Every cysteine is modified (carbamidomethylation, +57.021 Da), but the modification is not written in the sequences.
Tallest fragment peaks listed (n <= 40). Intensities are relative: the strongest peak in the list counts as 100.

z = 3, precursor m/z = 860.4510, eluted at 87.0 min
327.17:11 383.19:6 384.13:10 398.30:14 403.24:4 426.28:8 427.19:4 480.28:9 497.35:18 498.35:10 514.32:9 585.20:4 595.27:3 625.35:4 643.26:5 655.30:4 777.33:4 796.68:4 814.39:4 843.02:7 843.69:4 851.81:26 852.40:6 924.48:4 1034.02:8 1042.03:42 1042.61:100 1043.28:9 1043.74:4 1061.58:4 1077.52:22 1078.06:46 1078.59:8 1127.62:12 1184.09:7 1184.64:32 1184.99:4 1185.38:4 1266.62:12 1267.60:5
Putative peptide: VINVAPSNTFHQTENLNLAINAAK (fairly confident)
Modified residues: none
Elemental formula: C113H183N33O36
Share of listed intensity explained: 29%
Backbone bonds with an ion: 7 of 23
Protein match: Fimbrin (AB1Y20_004767, A0AB34IXE3)
Organism: Prymnesium parvum
Neutral mass: 2578.331 Da
Fragment annotation: 327.17: b3, 398.30: a4 or b8++, 403.24: y4, 426.28: b4, 480.28: b5-NH3, 497.35: b5, 655.30: b12++, 777.33: b8-H2O, 814.39: y8, 1042.03: y19++, 1077.52: y20++, 1184.09: y22++

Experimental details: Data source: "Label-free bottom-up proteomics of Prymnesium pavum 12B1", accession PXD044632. The specimen is from Prymnesium parvum. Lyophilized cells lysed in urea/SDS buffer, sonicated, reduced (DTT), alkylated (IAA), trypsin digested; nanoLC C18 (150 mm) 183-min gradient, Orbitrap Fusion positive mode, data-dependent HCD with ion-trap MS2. Sample details: strain: 12B1; material: lyophilized cell pellet; extract: tryptic peptides (urea/SDS lysate). The sample was digested using trypsin. Spectra were recorded on Orbitrap Fusion using CID fragmentation. MS2 resolution: low (0.5 m/z tolerance).